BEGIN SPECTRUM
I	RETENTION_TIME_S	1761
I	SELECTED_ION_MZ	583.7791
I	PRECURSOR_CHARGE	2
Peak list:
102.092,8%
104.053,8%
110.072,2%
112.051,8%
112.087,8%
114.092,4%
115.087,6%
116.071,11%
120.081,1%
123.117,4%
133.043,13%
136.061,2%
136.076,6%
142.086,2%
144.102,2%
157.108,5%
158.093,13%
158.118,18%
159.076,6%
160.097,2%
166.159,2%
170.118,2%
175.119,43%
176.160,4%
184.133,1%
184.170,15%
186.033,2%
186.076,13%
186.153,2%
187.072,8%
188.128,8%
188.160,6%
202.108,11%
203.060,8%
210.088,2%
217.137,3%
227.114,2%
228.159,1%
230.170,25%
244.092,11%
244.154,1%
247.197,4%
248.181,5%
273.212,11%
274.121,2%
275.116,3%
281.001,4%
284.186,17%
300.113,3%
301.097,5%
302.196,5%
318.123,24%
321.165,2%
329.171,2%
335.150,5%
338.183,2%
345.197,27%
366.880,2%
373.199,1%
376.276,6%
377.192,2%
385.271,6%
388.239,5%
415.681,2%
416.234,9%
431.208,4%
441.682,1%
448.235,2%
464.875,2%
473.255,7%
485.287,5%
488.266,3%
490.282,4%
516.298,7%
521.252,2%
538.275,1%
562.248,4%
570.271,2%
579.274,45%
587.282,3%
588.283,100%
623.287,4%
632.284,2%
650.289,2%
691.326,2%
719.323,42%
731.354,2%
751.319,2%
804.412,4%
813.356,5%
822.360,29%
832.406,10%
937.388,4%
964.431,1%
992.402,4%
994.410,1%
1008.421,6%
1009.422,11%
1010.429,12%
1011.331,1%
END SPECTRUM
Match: [TMT6plex]-DAGDMLC[Carbamidomethyl]R
Confidence in the match: secure
Chemical formula: C43[13C]4H80N13[15N]O16S2; Monoisotopic mass: 1165.5423 Da; Precursor error: +1.2 ppm; Matched intensity: 57%; Backbone bonds with an ion: 7 of 7; Protein's organism: Mus musculus; Order not fixed by the main ion series: none
Labelled peaks:
| m/z | ion |
|---|---|
| 104.053 | immonium M |
| 112.087 | immonium R-NH3 |
| 133.043 | immonium C(cam) |
| 157.108 | y1-H2O |
| 158.093 | y1-NH3 |
| 175.119 | y1 |
| 230.170 | intact tag |
| 244.092 | int AGD |
| 274.121 | int LC[Carbamidomethyl] |
| 318.123 | y2-NH3 |
| 335.150 | y2 |
| 345.197 | b1 |
| 388.239 | a2 |
| 416.234 | b2 |
| 431.208 | y3-NH3 |
| 448.235 | y3 |
| 473.255 | b3 |
| 562.248 | y4-NH3 |
| 570.271 | b4-H2O |
| 579.274 | y4 |
| 588.283 | b4 |
| 691.326 | a5 |
| 719.323 | b5 |
| 751.319 | y6 |
| 804.412 | a6 |
| 822.360 | y7 |
| 832.406 | b6 |

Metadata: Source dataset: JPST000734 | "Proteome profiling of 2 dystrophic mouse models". Organism of origin: Mus musculus. Recorded for this sample: strain: C57BL/6 background; material: tibialis anterior muscle; health: mixed: healthy and Duchenne muscular dystrophy models; time: 80 weeks of age; multiplexed genotypes: wild type, mdx, mdx52 (3 mice each); fraction: IEF fraction 17. Digestion protease: trypsin. The spectra come from Q Exactive, and fragmentation was by HCD.